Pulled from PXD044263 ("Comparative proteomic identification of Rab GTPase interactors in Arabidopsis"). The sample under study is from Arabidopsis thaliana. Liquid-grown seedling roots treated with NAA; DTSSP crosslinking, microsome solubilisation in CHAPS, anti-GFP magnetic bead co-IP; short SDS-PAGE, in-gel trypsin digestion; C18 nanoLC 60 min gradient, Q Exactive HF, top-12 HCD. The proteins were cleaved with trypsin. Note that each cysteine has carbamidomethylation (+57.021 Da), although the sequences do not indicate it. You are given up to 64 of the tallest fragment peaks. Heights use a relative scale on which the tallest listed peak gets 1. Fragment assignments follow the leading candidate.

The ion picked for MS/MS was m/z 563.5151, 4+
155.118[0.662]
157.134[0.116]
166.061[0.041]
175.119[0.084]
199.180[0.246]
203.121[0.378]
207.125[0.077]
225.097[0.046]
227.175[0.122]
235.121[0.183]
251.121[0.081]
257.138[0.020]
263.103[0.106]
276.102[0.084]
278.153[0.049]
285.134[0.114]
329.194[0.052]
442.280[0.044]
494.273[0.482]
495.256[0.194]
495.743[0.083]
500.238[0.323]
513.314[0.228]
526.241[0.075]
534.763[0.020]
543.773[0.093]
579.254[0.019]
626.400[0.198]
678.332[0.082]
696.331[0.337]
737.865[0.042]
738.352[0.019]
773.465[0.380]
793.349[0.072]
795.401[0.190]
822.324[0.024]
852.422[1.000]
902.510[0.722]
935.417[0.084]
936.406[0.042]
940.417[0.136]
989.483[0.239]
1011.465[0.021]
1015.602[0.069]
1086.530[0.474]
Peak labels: 175.12 (y1), 203.12 (a2), 207.13 (internal-PH-28), 225.10 (internal-HS), 235.12 (internal-PH), 257.14 (internal-FH-28), 263.10 (internal-FD), 276.10 (internal-SMG), 285.13 (internal-FH), 494.27 (y4), 534.76 (y10-18^2+), 543.77 (y10^2+), 678.33 (y6-18), 696.33 (y6), 737.87 (y14^2+), 795.40 (y7), 852.42 (y8), 989.48 (y9), 1086.53 (y10)
Rank 1: VMFDFHSMGLPHGVSDAFTR (prob. 0.90)
PTMs: none; Mass error: -1.7 ppm; Matched intensity: 50%; Observed mass: 2250.031 Da; Order not fixed by the main ion series: V1-H6, S7-L10, S15-D16, A17-T19